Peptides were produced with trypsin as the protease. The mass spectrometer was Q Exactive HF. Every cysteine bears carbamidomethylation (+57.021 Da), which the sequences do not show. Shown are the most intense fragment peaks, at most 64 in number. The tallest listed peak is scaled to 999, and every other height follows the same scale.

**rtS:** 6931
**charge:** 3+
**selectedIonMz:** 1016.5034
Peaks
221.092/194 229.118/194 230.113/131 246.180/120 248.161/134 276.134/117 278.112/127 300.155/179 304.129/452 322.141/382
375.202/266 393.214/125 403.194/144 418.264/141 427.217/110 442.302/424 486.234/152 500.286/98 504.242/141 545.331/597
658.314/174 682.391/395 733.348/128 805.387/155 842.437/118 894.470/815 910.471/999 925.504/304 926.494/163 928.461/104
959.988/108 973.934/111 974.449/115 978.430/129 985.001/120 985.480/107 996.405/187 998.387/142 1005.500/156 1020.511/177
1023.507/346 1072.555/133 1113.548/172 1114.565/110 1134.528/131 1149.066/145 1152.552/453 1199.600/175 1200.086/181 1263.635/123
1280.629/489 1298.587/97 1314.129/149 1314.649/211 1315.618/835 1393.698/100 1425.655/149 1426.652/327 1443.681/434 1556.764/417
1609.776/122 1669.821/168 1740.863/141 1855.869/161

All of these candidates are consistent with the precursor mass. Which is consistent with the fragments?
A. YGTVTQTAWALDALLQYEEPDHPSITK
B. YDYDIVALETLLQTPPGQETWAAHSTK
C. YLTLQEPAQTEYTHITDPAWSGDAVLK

A

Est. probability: 99%
Interpreted peaks:
1315.618  y11
894.470  y8
545.331  y5
1152.552  y10
304.129  b3-H2O
1443.681  y12
1556.764  y13
682.391  y6
322.141  b3
1023.507  y9
1426.652  y12-NH3
221.092  b2
229.118  int. LD
300.155  int. ALD
1020.511  y18++
1199.600  y21++
658.314  y11++
1113.548  y19++
1669.821  y14
1005.500  y9-H2O
805.387  b8-NH3
486.234  int. WALD
1425.655  y12-H2O
1149.066  y20++
403.194  b4-H2O
504.242  b5-H2O
1740.863  y15
248.161  y2
230.113  int. TQ
1134.528  y10-H2O
733.348  b7-H2O
1263.635  y22++
985.001  y17++
928.461  y16++
1298.587  y11-NH3